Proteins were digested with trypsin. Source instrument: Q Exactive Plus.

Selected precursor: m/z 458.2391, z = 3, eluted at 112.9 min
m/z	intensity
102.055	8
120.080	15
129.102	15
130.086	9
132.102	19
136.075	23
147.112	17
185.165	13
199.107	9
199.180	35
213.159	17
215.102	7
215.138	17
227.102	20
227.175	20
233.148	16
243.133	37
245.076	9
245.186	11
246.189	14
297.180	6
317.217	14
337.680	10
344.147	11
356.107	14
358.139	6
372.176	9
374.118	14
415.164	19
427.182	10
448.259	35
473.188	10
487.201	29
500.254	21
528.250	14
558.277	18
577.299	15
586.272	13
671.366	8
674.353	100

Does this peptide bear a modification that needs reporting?
No modifications to list.

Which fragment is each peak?
102.06 is imm(E); 129.10 is y1-H2O; 130.09 is y1-NH3; 147.11 is y1; 185.17 is int(VL-CO); 199.11 is int(PE-CO); 213.16 is int(VL); 215.10 is int(DV); 215.14 is a2; 227.10 is int(PE); 243.13 is b2; 245.08 is int(ED); 317.22 is y3; 337.68 is y6^2; 344.15 is int(EDV); 356.11 is int(EED-H2O); 372.18 is b3; 374.12 is int(EED); 415.16 is int(PEMG); 448.26 is y4; 473.19 is int(EEDV); 487.20 is b4; 528.25 is int(PEMGI); 558.28 is a5; 577.30 is y5; 586.27 is b5; 674.35 is y6

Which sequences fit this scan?
- LEEDVLPEMGIK, 0.99

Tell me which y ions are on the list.
y1, y3, y4, y5 and y6.